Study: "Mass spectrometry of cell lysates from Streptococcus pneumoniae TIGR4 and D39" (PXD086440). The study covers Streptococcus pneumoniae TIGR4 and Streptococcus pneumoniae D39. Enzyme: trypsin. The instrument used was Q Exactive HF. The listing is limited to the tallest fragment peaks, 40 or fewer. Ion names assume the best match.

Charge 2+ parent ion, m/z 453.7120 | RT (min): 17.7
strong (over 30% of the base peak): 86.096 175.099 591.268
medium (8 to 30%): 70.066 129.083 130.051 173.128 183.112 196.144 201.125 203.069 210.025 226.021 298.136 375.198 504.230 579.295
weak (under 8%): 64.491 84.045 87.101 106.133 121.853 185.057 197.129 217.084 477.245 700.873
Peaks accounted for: y3 +AER at 375.198, y5 +SE at 591.268, b2 +DS at 203.069, b2-H2O at 185.057, b3-H2O at 298.136, int(SL-CO) at 173.128, int(SL-H2O) at 183.112, int(SL) at 201.125, int(SE) at 217.084, imm(E-H2O) at 84.045, imm(L/I) at 86.096
Ranked matches:
1) DSLSEAER (prob. 90%)
Monoisotopic mass: 905.4090 Da | Intensity explained: 52% | Bonds covered: 3 of 7 | Residues the ladder does not order: D1-S2, S4-E5, A6-R8